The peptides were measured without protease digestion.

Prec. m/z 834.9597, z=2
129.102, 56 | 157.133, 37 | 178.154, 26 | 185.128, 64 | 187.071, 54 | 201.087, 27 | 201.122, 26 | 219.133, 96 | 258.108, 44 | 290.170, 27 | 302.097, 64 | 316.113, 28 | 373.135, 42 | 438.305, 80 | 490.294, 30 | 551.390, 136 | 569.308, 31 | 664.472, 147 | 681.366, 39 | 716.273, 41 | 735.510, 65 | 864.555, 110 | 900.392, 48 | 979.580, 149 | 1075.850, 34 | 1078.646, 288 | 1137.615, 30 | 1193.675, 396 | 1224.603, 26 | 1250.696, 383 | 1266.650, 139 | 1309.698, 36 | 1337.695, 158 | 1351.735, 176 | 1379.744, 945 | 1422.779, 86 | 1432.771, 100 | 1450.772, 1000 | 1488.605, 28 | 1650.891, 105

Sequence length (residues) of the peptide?
Residue count: 16.

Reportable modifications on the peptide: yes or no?
No, there is none to report.

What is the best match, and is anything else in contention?
1. KPLVIIAEDVDGEALS: 0.99

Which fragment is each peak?
y2+ 219.133, y3+ 290.170, b4+ 438.305, b5+ 551.390, b6+ 664.472, b7+ 735.510, b8+ 864.555, b9+ 979.580, b9++ 490.294, b10+ 1078.646, b11+ 1193.675, b12+ 1250.696, b13+ 1379.744, b14+ 1450.772, y2-H2O+ 201.122, b13-H2O++ 681.366, b14-H2O+ 1432.771, a13+ 1351.735, a14+ 1422.779, internal IA-CO 157.133, internal IA 185.128, internal GE 187.071, internal AE 201.087, internal GEA 258.108, internal DGE 302.097, internal AED 316.113, internal DGEA 373.135

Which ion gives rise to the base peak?
The peak at m/z 1450.772 is the ion b14+, which here means the first 14 residues (KPLVIIAEDVDGEA), charge 1+.

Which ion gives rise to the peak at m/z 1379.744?
m/z 1379.744 = b13+; the first 13 residues (KPLVIIAEDVDGE), charge 1+.